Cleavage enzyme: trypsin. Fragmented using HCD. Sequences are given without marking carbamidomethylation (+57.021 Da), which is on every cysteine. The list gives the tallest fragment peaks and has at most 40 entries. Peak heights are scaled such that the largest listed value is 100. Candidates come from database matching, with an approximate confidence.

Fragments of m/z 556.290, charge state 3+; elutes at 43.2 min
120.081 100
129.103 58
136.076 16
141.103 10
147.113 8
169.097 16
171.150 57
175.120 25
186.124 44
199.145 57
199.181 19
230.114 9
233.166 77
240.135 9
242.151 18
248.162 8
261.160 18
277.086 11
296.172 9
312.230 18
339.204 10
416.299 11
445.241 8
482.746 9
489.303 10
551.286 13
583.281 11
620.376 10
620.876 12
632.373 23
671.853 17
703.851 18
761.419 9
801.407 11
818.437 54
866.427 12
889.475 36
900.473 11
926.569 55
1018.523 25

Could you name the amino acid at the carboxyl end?
The residue is arginine (R).

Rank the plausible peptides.
FLAGLM[+15.9949]EAGESELKR
Conf.: high

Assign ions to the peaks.
175.120 [y1 +R], 416.299 [y3 +LK], 632.373 [y5 +SE], 761.419 [y6 +E], 818.437 [y7 +G], 889.475 [y8 +A], 445.241 [y8^2+], 1018.523 [y9 +E], 583.281 [y10^2+ +M[+15.9949]], 703.851 [y13^2+ +AGL], 261.160 [b2 +FL], 801.407 [y7-NH3], 671.853 [y13-CH4SO^2+], 233.166 [a2], 242.151 [int(LAG)], 277.086 [int(M[+15.9949]E)], 120.081 [Imm-F]

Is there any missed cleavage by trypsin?
It contains 1, located after K14.